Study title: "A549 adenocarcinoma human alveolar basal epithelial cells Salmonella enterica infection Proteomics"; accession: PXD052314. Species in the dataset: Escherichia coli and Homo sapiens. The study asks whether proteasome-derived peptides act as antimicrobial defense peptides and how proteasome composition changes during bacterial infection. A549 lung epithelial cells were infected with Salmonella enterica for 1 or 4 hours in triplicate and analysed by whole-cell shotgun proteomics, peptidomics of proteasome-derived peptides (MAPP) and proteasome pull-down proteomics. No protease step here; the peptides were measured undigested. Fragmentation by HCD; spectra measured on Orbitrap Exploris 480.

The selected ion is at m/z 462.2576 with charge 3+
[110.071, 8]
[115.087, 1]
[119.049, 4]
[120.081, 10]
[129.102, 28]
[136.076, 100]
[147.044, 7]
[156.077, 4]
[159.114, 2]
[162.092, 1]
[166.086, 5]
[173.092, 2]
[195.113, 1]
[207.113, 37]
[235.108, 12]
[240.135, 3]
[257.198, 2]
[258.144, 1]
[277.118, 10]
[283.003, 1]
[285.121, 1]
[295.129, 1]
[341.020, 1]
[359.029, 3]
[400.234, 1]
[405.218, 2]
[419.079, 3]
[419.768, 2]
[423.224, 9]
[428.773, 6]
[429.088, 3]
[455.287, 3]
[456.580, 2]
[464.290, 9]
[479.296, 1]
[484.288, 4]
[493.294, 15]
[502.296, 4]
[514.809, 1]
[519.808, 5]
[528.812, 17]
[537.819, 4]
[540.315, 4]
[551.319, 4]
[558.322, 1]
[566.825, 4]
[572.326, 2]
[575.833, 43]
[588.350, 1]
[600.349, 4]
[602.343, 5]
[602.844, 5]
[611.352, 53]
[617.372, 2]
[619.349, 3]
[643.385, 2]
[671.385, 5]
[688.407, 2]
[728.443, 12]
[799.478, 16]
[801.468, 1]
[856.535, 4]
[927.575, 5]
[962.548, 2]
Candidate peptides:
1. YAATRATVKKEF (secure)
Modifications: none
Theoretical neutral mass: 1383.7510 Da
Matched intensity: 61%
Cleavages seen: 7 of 11
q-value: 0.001
Protein match: Twinfilin-2 (TWF2, Q6IBS0)
Location: 101-112
Species: Homo sapiens
Neutral mass: 1383.751 Da
Order not shown by the fragments: T4-V8
Fragment assignments:
- y1 +F, 166.086
- y2 +E, 295.129
- y3 +K, 423.224
- y4 +K, 551.319
- y9++, 540.315
- y10++ +A, 575.833
- y11++ +A, 611.352
- b2 +YA, 235.108
- b9, 962.548
- y2-H2O, 277.118
- y10-H2O++, 566.825
- y11-H2O++, 602.343
- y11-NH3++, 602.844
- a2, 207.113
- precursor-NH3+++, 456.580
- int AT, 173.092
- int KE-H2O, 240.135
- int KK, 257.198
- int KE, 258.144
- imm F, 120.081
- imm Y, 136.076